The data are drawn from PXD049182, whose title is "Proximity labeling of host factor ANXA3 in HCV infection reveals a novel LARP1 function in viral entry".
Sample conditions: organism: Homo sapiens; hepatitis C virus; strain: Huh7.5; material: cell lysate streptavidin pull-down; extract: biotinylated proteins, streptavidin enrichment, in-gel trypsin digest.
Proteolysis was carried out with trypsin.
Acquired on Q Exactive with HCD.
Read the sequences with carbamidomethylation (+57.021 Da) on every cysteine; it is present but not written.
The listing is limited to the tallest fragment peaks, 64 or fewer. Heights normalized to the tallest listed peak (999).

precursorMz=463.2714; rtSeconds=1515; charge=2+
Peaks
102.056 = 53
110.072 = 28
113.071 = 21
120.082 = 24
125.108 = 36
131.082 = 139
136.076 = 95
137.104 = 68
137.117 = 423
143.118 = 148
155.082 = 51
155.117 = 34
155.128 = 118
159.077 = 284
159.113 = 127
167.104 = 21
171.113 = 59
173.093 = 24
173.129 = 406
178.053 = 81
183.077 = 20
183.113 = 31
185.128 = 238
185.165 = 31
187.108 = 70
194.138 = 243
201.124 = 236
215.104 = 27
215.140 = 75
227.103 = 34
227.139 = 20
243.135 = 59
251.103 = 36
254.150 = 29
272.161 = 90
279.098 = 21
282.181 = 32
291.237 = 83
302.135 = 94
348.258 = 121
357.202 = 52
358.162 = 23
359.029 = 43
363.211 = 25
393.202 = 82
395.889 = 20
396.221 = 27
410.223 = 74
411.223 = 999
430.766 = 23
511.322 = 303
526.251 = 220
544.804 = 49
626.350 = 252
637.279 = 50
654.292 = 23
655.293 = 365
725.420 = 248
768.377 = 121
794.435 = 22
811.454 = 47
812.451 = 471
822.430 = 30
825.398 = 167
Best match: LSVDYGK(+8)K(+8) (secure)
Theoretical neutral mass: 924.5251 Da
Cleavages seen: 7 of 7
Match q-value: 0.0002
Precursor neutral mass: 924.528 Da
Order not shown by the fragments: none
Peak assignments: y1+ (155.128), y2+ (291.237), y3+ (348.258), y4+ (511.322), y5+ (626.350), y6+ (725.420), y6++ (363.211), y7+ (812.451), b2+ (201.124), y1-H2O+ (137.117), y7-H2O+ (794.435), b2-H2O+ (183.113), b3-H2O+ (282.181), a2+ (173.129), int(SVD) (302.135), int(YGK(+8)) (357.202), immonium Y (136.076)